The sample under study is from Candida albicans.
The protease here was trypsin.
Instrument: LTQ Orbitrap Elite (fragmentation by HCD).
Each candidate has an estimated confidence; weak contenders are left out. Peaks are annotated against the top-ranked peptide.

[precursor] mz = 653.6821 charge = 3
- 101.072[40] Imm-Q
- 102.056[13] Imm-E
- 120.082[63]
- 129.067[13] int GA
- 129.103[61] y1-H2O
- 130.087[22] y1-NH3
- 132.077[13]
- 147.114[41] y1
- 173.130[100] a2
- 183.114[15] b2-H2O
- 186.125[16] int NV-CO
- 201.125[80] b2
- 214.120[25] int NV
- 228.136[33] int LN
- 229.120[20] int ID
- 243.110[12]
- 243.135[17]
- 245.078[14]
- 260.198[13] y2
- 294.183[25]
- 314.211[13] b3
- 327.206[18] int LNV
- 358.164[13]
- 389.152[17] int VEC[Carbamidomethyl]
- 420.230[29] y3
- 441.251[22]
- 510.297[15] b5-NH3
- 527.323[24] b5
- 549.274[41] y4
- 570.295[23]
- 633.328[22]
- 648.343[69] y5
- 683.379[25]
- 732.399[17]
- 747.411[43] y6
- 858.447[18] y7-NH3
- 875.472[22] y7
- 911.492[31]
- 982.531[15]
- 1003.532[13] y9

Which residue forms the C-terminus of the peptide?
Lysine, K.

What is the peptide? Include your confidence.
{"SLLNVIDNSGAQVVEC[Carbamidomethyl]IK": "99%"}
Likely co-fragmented peptide: FKDEIVNQADIIEFFK (3+, m/z 652.68): 294.183 is y2, 441.251 is y3, 570.295 is y4, 633.328 is b5, 683.379 is y5, 732.399 is b6, 911.492 is y7, 982.531 is y8